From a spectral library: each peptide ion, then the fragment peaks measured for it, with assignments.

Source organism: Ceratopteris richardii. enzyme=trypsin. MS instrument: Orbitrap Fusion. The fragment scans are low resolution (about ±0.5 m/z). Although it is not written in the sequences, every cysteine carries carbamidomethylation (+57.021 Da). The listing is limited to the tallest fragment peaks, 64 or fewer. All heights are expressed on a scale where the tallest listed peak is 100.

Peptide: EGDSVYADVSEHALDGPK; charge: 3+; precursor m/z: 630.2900
353.08 ... 3, 371.09 ... 4 b4-18, 424.19 ... 8, 425.25 ... 3, 442.27 ... 2, 452.18 ... 19, 453.17 ... 4, 470.12 ... 7
477.46 ... 3 y9(2+), 516.35 ... 2, 526.53 ... 2, 527.33 ... 2, 534.40 ... 2, 548.38 ... 2, 552.43 ... 2, 562.92 ... 2
566.36 ... 4, 568.33 ... 2, 570.64 ... 2, 572.07 ... 2, 574.50 ... 1, 578.02 ... 1, 579.81 ... 2, 582.19 ... 2
583.00 ... 2, 584.22 ... 5, 584.93 ... 5, 586.00 ... 3, 596.53 ... 3, 600.31 ... 3 y6, 603.21 ... 1, 603.96 ... 1
606.06 ... 2, 608.33 ... 4, 609.52 ... 3, 610.47 ... 1, 611.48 ... 2, 612.43 ... 9, 613.16 ... 4, 614.12 ... 2
615.20 ... 9, 616.09 ... 4, 617.38 ... 4, 618.48 ... 17, 619.88 ... 24 y12(2+), 621.03 ... 15, 621.93 ... 9, 701.52 ... 100 y13(2+)
702.47 ... 27, 704.36 ... 2, 735.66 ... 3, 737.23 ... 2, 751.15 ... 10 y14(2+), 775.84 ... 2, 794.71 ... 3, 795.38 ... 1
806.54 ... 2, 813.58 ... 2, 822.20 ... 3, 851.56 ... 2, 852.49 ... 2, 855.53 ... 1, 872.39 ... 1, 904.59 ... 2
Match probability: 0.99